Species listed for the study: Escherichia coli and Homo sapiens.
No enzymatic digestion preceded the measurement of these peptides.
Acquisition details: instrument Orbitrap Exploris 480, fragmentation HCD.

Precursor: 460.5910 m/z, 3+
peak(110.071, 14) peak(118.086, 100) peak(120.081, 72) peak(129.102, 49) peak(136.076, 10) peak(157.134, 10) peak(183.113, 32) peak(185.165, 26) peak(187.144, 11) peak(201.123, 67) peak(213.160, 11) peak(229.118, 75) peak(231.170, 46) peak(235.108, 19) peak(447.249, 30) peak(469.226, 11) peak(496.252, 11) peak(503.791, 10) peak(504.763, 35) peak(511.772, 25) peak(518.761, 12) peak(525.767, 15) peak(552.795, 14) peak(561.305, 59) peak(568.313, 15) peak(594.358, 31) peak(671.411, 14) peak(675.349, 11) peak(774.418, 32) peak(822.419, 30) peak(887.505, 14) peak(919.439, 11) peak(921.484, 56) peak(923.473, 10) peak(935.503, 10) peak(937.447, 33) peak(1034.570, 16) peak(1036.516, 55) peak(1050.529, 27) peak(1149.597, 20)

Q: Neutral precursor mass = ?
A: First m/z − 1.00728, then × 3: 1378.751 Da.

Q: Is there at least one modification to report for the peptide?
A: Nope.

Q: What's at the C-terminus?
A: Valine [V].

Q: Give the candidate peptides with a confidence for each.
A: {"LDFCKSKDIVLV": "secure, 99%"}

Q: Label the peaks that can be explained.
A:
118.09: y1
120.08: imm F
201.12: a2
213.16: y2-H2O
229.12: b2
231.17: y2
469.23: b8++
525.77: b9++
822.42: b7
919.44: b8-H2O
937.45: b8
1050.53: b9
1149.60: b10

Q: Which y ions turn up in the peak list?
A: y1 and y2.

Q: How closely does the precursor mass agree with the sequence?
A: Calculated m/z: 460.5916; error: -1.3 ppm.

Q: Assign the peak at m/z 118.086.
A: Peak m/z 118.086 -> y1: the last residue (V), charge 1+.

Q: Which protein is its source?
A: Aldo-keto reductase family 1 member C1 (AKR1C1, Q04828, Homo sapiens), residues 203 to 214; it is shared, with other genes numbering 3.